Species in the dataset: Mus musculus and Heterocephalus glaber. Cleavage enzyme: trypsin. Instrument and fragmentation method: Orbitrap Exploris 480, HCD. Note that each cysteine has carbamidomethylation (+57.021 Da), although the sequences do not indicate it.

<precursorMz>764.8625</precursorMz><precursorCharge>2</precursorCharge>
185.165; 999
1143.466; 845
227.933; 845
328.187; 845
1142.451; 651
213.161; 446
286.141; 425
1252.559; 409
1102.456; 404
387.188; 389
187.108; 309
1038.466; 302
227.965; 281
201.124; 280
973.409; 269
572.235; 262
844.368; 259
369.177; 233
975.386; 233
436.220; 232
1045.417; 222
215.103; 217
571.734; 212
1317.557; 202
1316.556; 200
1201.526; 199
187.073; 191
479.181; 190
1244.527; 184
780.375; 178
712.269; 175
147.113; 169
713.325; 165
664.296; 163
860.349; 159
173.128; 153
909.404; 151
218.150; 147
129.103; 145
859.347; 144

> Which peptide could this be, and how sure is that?
1. LVDVEEMNYM[Oxidation]AAK (fairly high)

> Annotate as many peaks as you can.
y1-H2O = 129.103 | y1 = 147.113 | a2 = 185.165 | y2-NH3 = 201.124 | b2 = 213.161 | y2 = 218.150 | b3 = 328.187 | y4 = 436.220 | y6 = 713.325 | y7-CH4SO = 780.375 | y7 = 844.368 | y8 = 973.409 | y9 = 1102.456 | y10 = 1201.526 | y11-CH4SO = 1252.559 | y11 = 1316.556 | y11 isotope = 1317.557

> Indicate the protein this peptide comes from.
Long-chain-fatty-acid--CoA ligase (GW7_02717, G5BGG4, Heterocephalus glaber), residues 492 to 504 (shared; other genes: 1).

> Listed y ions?
y1, y2, y4, y6, y7, y8, y9, y10 and y11.